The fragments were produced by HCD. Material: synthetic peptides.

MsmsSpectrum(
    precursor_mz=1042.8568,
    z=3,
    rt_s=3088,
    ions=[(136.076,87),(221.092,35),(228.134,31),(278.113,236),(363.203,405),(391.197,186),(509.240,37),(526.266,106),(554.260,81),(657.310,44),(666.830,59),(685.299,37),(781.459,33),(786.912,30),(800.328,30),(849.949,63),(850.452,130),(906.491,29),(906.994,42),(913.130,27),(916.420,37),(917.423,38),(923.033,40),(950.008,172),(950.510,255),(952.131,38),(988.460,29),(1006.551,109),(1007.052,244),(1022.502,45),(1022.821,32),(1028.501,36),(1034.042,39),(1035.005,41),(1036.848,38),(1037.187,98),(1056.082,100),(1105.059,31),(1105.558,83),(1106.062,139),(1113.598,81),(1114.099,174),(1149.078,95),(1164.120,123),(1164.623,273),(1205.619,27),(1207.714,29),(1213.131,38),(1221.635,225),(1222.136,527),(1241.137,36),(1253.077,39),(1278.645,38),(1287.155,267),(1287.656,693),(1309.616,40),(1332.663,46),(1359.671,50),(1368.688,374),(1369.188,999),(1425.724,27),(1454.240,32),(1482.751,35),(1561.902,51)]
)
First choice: YGGIYMDTDVISIRPIPEENFLAAQASR
Confidence: 0.90
PTMs: none; Theoretical neutral mass: 3125.5492 Da; Precursor error: -0.2 ppm; Intensity explained: 83%; Bonds covered: 13 of 27; Neutral mass: 3125.549 Da
Fragment ions: 1332.663 -> y12, 666.830 -> y12^2, 849.949 -> y15^2 +RPI, 906.491 -> y16^2 +I, 950.008 -> y17^2 +S, 1006.551 -> y18^2 +I, 1056.082 -> y19^2 +V, 1113.598 -> y20^2 +D, 1164.120 -> y21^2 +T, 1221.635 -> y22^2 +D, 1287.155 -> y23^2 +M, 1368.688 -> y24^2 +Y, 221.092 -> b2 +YG, 278.113 -> b3 +G, 391.197 -> b4 +I, 554.260 -> b5 +Y, 685.299 -> b6 +M, 800.328 -> b7 +D, 1213.131 -> y22-NH3^2, 1278.645 -> y23-NH3^2, 1359.671 -> y24-H2O^2, 363.203 -> a4, 526.266 -> a5, 657.310 -> a6, 1036.848 -> precursor-H2O^3, 1037.187 -> precursor-NH3^3, 228.134 -> internal GGI, 136.076 -> imm. Y, 906.994 -> y16^2 13C, 950.510 -> y17^2 13C, 1007.052 -> y18^2 13C, 1114.099 -> y20^2 13C, 1164.623 -> y21^2 13C, 1222.136 -> y22^2 13C, 1287.656 -> y23^2 13C, 1369.188 -> y24^2 13C